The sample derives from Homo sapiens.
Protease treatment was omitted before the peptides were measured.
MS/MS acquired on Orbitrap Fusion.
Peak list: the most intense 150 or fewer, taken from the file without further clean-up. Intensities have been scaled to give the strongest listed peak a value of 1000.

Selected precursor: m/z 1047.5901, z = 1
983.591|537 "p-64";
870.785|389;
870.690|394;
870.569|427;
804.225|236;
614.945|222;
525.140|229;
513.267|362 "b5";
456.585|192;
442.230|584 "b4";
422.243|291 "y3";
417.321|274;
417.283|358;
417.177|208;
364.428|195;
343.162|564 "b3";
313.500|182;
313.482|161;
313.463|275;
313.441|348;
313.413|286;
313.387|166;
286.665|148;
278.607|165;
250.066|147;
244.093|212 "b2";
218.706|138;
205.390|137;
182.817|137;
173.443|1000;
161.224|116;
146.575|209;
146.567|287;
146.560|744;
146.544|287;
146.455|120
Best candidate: NEVVAIKKM(+15.99)
Assignment confidence: 0.99
Chemical formula: C45H82N12O14S | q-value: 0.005 | Protein: Serine/threonine-protein kinase TAO1 (TAOK1, Q7L7X3) | Measured neutral mass: 1046.583 Da